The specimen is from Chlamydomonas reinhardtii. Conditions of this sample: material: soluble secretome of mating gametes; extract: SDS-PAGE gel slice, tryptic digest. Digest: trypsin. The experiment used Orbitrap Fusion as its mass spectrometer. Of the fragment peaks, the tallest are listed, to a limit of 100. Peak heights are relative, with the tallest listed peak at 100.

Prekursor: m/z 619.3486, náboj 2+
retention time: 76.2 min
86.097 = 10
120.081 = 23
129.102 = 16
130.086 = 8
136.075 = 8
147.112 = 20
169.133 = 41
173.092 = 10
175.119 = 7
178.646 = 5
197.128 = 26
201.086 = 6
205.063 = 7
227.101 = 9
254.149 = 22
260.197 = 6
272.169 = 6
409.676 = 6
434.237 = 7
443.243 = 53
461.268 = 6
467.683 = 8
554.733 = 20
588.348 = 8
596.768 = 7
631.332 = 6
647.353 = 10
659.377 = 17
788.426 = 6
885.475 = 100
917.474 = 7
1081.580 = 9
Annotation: 175.119 -> y1, 588.348 -> y6, 659.377 -> y7, 788.426 -> y8, 885.475 -> y9, 443.243 -> y9^2+, 1081.580 -> y11, 254.149 -> b3, 434.237 -> y9-18^2+, 129.102 -> a2, 169.133 -> internal-VP-28, 173.092 -> internal-AT, 197.128 -> internal-VP, 201.086 -> internal-EA, 227.101 -> internal-PE, 86.097 -> Imm-L/I
Match: GVPVPEATAALGR - 99%
Modified residues: none; Error: +0.0 ppm; Matched intensity: 69%; Bonds covered: 7 of 12; Taxon: Chlamydomonas reinhardtii; Neutral mass: 1236.683 Da